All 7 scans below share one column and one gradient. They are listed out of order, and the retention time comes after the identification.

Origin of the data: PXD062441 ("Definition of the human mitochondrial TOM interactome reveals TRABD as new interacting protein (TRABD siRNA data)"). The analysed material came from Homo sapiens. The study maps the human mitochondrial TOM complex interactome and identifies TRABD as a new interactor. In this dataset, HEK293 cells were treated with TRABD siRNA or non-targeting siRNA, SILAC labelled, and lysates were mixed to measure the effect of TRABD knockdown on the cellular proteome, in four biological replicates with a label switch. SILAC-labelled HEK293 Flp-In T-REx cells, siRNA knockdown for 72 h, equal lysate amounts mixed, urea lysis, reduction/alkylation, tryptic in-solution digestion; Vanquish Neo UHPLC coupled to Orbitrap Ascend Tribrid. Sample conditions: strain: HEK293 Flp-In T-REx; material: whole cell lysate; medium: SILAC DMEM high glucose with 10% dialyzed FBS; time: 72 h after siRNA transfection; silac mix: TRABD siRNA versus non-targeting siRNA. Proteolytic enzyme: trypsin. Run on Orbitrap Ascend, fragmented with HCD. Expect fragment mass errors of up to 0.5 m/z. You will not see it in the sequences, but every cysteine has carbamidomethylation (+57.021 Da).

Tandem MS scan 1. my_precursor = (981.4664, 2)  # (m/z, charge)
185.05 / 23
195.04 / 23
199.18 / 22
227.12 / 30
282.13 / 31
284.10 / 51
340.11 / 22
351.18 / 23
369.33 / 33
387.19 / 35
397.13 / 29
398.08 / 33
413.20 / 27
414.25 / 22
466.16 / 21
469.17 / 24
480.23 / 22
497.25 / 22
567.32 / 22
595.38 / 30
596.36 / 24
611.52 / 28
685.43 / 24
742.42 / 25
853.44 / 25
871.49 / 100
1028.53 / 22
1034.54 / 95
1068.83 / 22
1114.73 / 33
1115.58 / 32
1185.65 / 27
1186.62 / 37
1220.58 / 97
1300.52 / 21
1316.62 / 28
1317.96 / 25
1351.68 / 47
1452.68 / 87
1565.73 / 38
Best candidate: GPELLTMW[+15.9949]FGESEANVR[+10.0083] [probable]
Assignments:
185.05 / 23 <y1>
195.04 / 23 <n/a>
199.18 / 22 <n/a>
227.12 / 30 <n/a>
282.13 / 31 <n/a>
284.10 / 51 <b3 or y2>
340.11 / 22 <n/a>
351.18 / 23 <n/a>
369.33 / 33 <a4>
387.19 / 35 <n/a>
397.13 / 29 <b4>
398.08 / 33 <y3>
413.20 / 27 <n/a>
414.25 / 22 <n/a>
466.16 / 21 <n/a>
469.17 / 24 <y4>
480.23 / 22 <n/a>
497.25 / 22 <n/a>
567.32 / 22 <n/a>
595.38 / 30 <n/a>
596.36 / 24 <n/a>
611.52 / 28 <b6>
685.43 / 24 <y6>
742.42 / 25 <b7>
853.44 / 25 <y8-18>
871.49 / 100 <y8>
1028.53 / 22 <n/a>
1034.54 / 95 <n/a>
1068.83 / 22 <n/a>
1114.73 / 33 <n/a>
1115.58 / 32 <n/a>
1185.65 / 27 <n/a>
1186.62 / 37 <n/a>
1220.58 / 97 <y10>
1300.52 / 21 <n/a>
1316.62 / 28 <n/a>
1317.96 / 25 <n/a>
1351.68 / 47 <y11>
1452.68 / 87 <y12>
1565.73 / 38 <y13>
RT: 68.3 min

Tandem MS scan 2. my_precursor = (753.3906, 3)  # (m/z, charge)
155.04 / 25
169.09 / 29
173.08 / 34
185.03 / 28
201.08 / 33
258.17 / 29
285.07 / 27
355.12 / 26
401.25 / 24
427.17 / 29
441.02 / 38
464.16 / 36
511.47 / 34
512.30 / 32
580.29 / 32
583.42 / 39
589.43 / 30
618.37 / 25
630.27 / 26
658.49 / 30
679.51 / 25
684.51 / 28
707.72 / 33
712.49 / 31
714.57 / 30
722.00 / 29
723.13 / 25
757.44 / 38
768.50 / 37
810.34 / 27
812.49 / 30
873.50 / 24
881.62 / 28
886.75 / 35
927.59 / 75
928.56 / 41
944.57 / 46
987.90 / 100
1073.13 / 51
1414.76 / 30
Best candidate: LGLSDMNLYDHELVFGVSLK[+8.0142] [secure]
Assignments:
155.04 / 25 <y1>
169.09 / 29 <n/a>
173.08 / 34 <n/a>
185.03 / 28 <n/a>
201.08 / 33 <n/a>
258.17 / 29 <n/a>
285.07 / 27 <n/a>
355.12 / 26 <y3>
401.25 / 24 <n/a>
427.17 / 29 <n/a>
441.02 / 38 <n/a>
464.16 / 36 <n/a>
511.47 / 34 <y5>
512.30 / 32 <n/a>
580.29 / 32 <n/a>
583.42 / 39 <n/a>
589.43 / 30 <a6>
618.37 / 25 <n/a>
630.27 / 26 <b11(2+) or y16(3+)>
658.49 / 30 <y6>
679.51 / 25 <n/a>
684.51 / 28 <n/a>
707.72 / 33 <y12(2+)>
712.49 / 31 <n/a>
714.57 / 30 <n/a>
722.00 / 29 <n/a>
723.13 / 25 <n/a>
757.44 / 38 <y7>
768.50 / 37 <n/a>
810.34 / 27 <n/a>
812.49 / 30 <y14-18(2+)>
873.50 / 24 <n/a>
881.62 / 28 <n/a>
886.75 / 35 <y15(2+)>
927.59 / 75 <n/a>
928.56 / 41 <n/a>
944.57 / 46 <y16(2+)>
987.90 / 100 <y17(2+)>
1073.13 / 51 <y19(2+)>
1414.76 / 30 <y12>
RT: 68.8 min

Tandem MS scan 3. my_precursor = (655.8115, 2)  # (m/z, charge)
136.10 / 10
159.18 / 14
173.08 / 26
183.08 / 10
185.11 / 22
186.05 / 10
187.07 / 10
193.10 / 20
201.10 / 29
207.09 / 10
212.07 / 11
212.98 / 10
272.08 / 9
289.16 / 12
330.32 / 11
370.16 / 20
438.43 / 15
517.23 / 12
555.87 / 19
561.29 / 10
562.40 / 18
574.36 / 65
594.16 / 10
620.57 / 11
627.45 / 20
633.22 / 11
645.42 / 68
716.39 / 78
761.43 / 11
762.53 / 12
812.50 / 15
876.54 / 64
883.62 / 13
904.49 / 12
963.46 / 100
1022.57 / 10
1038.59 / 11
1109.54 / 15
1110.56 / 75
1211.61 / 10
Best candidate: VTFSCAAGFGQR[+10.0083] [secure]
Assignments:
136.10 / 10 <n/a>
159.18 / 14 <n/a>
173.08 / 26 <a2>
183.08 / 10 <b2-18>
185.11 / 22 <y1>
186.05 / 10 <n/a>
187.07 / 10 <n/a>
193.10 / 20 <n/a>
201.10 / 29 <b2>
207.09 / 10 <n/a>
212.07 / 11 <n/a>
212.98 / 10 <n/a>
272.08 / 9 <n/a>
289.16 / 12 <n/a>
330.32 / 11 <b3-18>
370.16 / 20 <y3>
438.43 / 15 <n/a>
517.23 / 12 <y4>
555.87 / 19 <y10(2+)>
561.29 / 10 <n/a>
562.40 / 18 <n/a>
574.36 / 65 <y5>
594.16 / 10 <n/a>
620.57 / 11 <n/a>
627.45 / 20 <n/a>
633.22 / 11 <n/a>
645.42 / 68 <y6>
716.39 / 78 <y7>
761.43 / 11 <n/a>
762.53 / 12 <n/a>
812.50 / 15 <n/a>
876.54 / 64 <y8>
883.62 / 13 <n/a>
904.49 / 12 <n/a>
963.46 / 100 <y9>
1022.57 / 10 <n/a>
1038.59 / 11 <n/a>
1109.54 / 15 <b11-17>
1110.56 / 75 <y10>
1211.61 / 10 <y11>
RT: 41.8 min

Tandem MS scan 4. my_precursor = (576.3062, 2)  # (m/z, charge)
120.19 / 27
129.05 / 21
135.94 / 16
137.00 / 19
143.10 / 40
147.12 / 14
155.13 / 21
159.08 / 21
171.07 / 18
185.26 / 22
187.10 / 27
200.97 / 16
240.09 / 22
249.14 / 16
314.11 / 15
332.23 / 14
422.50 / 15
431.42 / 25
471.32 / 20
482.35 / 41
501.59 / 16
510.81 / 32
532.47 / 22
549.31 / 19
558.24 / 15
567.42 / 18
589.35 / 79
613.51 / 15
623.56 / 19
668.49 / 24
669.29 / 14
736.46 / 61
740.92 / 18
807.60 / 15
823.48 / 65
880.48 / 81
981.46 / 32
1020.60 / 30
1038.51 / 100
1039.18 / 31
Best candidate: IGTGSFGTVFR[+10.0083] [secure]
Assignments:
120.19 / 27 <imm. F>
129.05 / 21 <n/a>
135.94 / 16 <n/a>
137.00 / 19 <n/a>
143.10 / 40 <a2>
147.12 / 14 <n/a>
155.13 / 21 <n/a>
159.08 / 21 <n/a>
171.07 / 18 <b2>
185.26 / 22 <y1>
187.10 / 27 <n/a>
200.97 / 16 <n/a>
240.09 / 22 <n/a>
249.14 / 16 <n/a>
314.11 / 15 <y2-18>
332.23 / 14 <y2>
422.50 / 15 <n/a>
431.42 / 25 <y3>
471.32 / 20 <n/a>
482.35 / 41 <n/a>
501.59 / 16 <n/a>
510.81 / 32 <n/a>
532.47 / 22 <y4>
549.31 / 19 <n/a>
558.24 / 15 <n/a>
567.42 / 18 <parent-18(2+)>
589.35 / 79 <y5>
613.51 / 15 <n/a>
623.56 / 19 <n/a>
668.49 / 24 <n/a>
669.29 / 14 <n/a>
736.46 / 61 <y6>
740.92 / 18 <n/a>
807.60 / 15 <n/a>
823.48 / 65 <y7>
880.48 / 81 <y8>
981.46 / 32 <y9>
1020.60 / 30 <y10-18>
1038.51 / 100 <y10>
1039.18 / 31 <n/a>
RT: 50.9 min

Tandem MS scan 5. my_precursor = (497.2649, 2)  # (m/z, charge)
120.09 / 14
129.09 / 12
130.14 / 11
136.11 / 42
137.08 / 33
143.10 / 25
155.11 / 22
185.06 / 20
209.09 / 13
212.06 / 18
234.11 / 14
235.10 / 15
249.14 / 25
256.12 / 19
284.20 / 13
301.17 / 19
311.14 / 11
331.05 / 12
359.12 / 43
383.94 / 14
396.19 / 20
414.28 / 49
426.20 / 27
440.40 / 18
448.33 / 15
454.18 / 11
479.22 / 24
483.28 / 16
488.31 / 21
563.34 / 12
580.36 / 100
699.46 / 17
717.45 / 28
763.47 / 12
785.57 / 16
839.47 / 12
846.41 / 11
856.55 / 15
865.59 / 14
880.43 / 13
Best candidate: IYHPNVDK[+8.0142] [secure]
Assignments:
120.09 / 14 <n/a>
129.09 / 12 <n/a>
130.14 / 11 <n/a>
136.11 / 42 <imm. Y>
137.08 / 33 <n/a>
143.10 / 25 <n/a>
155.11 / 22 <y1>
185.06 / 20 <n/a>
209.09 / 13 <n/a>
212.06 / 18 <n/a>
234.11 / 14 <n/a>
235.10 / 15 <n/a>
249.14 / 25 <a2>
256.12 / 19 <n/a>
284.20 / 13 <n/a>
301.17 / 19 <n/a>
311.14 / 11 <n/a>
331.05 / 12 <n/a>
359.12 / 43 <y6(2+)>
383.94 / 14 <n/a>
396.19 / 20 <b3-18>
414.28 / 49 <b3>
426.20 / 27 <n/a>
440.40 / 18 <n/a>
448.33 / 15 <n/a>
454.18 / 11 <n/a>
479.22 / 24 <n/a>
483.28 / 16 <y4>
488.31 / 21 <parent-18(2+)>
563.34 / 12 <y5-17>
580.36 / 100 <y5>
699.46 / 17 <n/a>
717.45 / 28 <y6>
763.47 / 12 <n/a>
785.57 / 16 <n/a>
839.47 / 12 <b7>
846.41 / 11 <n/a>
856.55 / 15 <n/a>
865.59 / 14 <n/a>
880.43 / 13 <y7>
RT: 20.2 min

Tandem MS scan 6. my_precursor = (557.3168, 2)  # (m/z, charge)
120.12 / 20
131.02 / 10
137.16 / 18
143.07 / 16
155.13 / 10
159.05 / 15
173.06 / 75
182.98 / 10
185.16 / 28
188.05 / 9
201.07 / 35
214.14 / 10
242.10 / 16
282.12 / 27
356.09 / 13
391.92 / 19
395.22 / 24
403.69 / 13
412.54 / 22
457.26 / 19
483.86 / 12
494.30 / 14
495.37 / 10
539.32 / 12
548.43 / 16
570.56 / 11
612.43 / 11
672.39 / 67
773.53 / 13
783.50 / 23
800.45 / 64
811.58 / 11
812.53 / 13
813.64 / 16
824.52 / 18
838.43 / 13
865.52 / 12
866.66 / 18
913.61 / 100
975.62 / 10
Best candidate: TVLQNYLPR[+10.0083] [secure]
Assignments:
120.12 / 20 <n/a>
131.02 / 10 <n/a>
137.16 / 18 <n/a>
143.07 / 16 <n/a>
155.13 / 10 <n/a>
159.05 / 15 <n/a>
173.06 / 75 <a2>
182.98 / 10 <b2-18>
185.16 / 28 <y1>
188.05 / 9 <n/a>
201.07 / 35 <b2>
214.14 / 10 <n/a>
242.10 / 16 <n/a>
282.12 / 27 <y2>
356.09 / 13 <n/a>
391.92 / 19 <n/a>
395.22 / 24 <y3>
403.69 / 13 <n/a>
412.54 / 22 <n/a>
457.26 / 19 <y7(2+)>
483.86 / 12 <n/a>
494.30 / 14 <n/a>
495.37 / 10 <n/a>
539.32 / 12 <b5-17>
548.43 / 16 <parent-18(2+)>
570.56 / 11 <n/a>
612.43 / 11 <n/a>
672.39 / 67 <y5>
773.53 / 13 <n/a>
783.50 / 23 <y6-17>
800.45 / 64 <y6>
811.58 / 11 <n/a>
812.53 / 13 <n/a>
813.64 / 16 <n/a>
824.52 / 18 <n/a>
838.43 / 13 <n/a>
865.52 / 12 <n/a>
866.66 / 18 <n/a>
913.61 / 100 <y7>
975.62 / 10 <n/a>
RT: 49.3 min

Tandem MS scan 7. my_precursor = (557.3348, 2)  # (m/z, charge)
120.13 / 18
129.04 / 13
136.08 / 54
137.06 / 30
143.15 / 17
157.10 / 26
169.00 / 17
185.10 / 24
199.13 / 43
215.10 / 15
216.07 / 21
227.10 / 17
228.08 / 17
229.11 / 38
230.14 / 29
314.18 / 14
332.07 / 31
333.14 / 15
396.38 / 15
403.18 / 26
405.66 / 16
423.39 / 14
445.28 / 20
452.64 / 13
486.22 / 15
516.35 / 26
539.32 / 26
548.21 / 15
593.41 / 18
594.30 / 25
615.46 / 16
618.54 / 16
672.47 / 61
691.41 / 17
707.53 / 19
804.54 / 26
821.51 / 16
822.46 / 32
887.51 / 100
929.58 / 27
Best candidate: LLSQGVIAFR[+10.0083] [secure]
Assignments:
120.13 / 18 <imm. F>
129.04 / 13 <n/a>
136.08 / 54 <n/a>
137.06 / 30 <n/a>
143.15 / 17 <n/a>
157.10 / 26 <n/a>
169.00 / 17 <n/a>
185.10 / 24 <y1>
199.13 / 43 <a2>
215.10 / 15 <n/a>
216.07 / 21 <n/a>
227.10 / 17 <b2>
228.08 / 17 <n/a>
229.11 / 38 <n/a>
230.14 / 29 <n/a>
314.18 / 14 <b3>
332.07 / 31 <y2>
333.14 / 15 <n/a>
396.38 / 15 <n/a>
403.18 / 26 <y3>
405.66 / 16 <n/a>
423.39 / 14 <n/a>
445.28 / 20 <n/a>
452.64 / 13 <n/a>
486.22 / 15 <n/a>
516.35 / 26 <y4>
539.32 / 26 <n/a>
548.21 / 15 <parent-18(2+)>
593.41 / 18 <n/a>
594.30 / 25 <n/a>
615.46 / 16 <y5>
618.54 / 16 <n/a>
672.47 / 61 <y6>
691.41 / 17 <n/a>
707.53 / 19 <n/a>
804.54 / 26 <n/a>
821.51 / 16 <n/a>
822.46 / 32 <n/a>
887.51 / 100 <y8>
929.58 / 27 <b9>
RT: 53.3 min